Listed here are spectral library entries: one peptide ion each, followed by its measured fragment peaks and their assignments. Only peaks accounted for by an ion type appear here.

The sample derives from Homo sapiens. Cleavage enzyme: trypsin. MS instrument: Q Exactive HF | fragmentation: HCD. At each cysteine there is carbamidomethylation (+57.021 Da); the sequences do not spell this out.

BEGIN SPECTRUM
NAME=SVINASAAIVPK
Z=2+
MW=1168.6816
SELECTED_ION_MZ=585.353
#Peak m/z  I(rel)  ion
84.082  155  imm(K-NH3)
86.097  999  imm(L/I)
129.103  262  y1-H2O
130.087  59  y1-NH3
147.114  104  y1
159.115  154  a2
187.109  129  b2
244.170  122  y2
685.426  33  y7
756.460  32  y8
870.509  42  y9
END SPECTRUM
Probability correct: 99%

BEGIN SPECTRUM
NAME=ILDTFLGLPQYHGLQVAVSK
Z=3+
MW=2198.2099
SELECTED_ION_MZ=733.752
#Peak m/z  I(rel)  ion
171.114  183  internal-LG
199.181  782  a2
217.084  101  internal-DT
226.120  165  internal-PQ
227.177  327  b2
234.145  318  y2
249.123  97  internal-TF
261.160  90  internal-FL
318.184  295  internal-FLG
333.212  100  y3
342.205  192  b3
346.141  222  internal-DTF-H2O
364.151  132  internal-DTF
443.250  91  b4
477.235  160  internal-LDTF
590.311  105  b5
663.866  999  y12(2+)
720.412  134  y13(2+)
748.919  319  y14(2+)
801.481  221  y8
805.459  255  y15(2+)
938.536  227  y9
987.021  150  y18(2+)
1101.615  178  y10
1326.725  677  y12
END SPECTRUM
Probability correct: 99%

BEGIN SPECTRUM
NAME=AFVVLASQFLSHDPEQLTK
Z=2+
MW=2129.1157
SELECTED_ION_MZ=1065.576
#Peak m/z  I(rel)  ion
147.114  125  y1
191.119  118  a2
219.113  450  b2
248.161  174  y2
318.183  805  b3
361.248  133  y3
417.253  453  b4
489.303  123  y4
530.339  209  b5
601.376  211  b6
697.377  72  y6-H2O
715.403  999  y6
765.380  83  y13(2+)
800.897  78  y14(2+)
801.405  88  y14(2+)+i
830.428  215  y7
857.454  134  y15(2+)
956.497  93  y17(2+)
963.519  131  b9
967.492  219  y8
1054.524  364  y9
1057.053  110  precursor-NH3(2+)
1167.611  245  y10
1314.665  277  y11
1425.684  103  y12-NH3
1442.714  101  y12
1529.743  410  y13
1600.782  391  y14
1713.855  206  y15
END SPECTRUM
Probability correct: 99%

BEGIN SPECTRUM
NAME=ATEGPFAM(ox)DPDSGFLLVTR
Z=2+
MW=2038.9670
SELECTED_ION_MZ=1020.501
#Peak m/z  I(rel)  ion
155.083  76  b2-H2O
173.094  41  b2
175.120  83  y1
217.136  74  internal-PF-CO
245.131  49  internal-PF
276.169  151  y2
284.127  36  b3-H2O
302.152  57  internal-GPF
316.167  49  internal-PFA
359.160  30  b4
373.191  48  internal-GPFA
375.238  163  y3
463.202  29  internal-PFAM(ox)
488.328  117  y4
578.229  99  internal-PFAM(ox)D
585.273  99  b6-H2O
603.279  36  b6
656.311  80  b7-H2O
674.313  56  b7
748.467  30  y6
805.497  60  y7
841.423  152  y15(2+)
869.937  86  y16(2+)
892.527  210  y8
936.370  29  b9
1007.539  38  y9
1104.611  999  y10
1219.642  336  y11
1302.671  162  y12-CH4SO
1366.650  252  y12
1373.710  99  y13-CH4SO
1437.688  177  y13
1584.751  44  y14
1681.795  38  y15
END SPECTRUM
Probability correct: 99%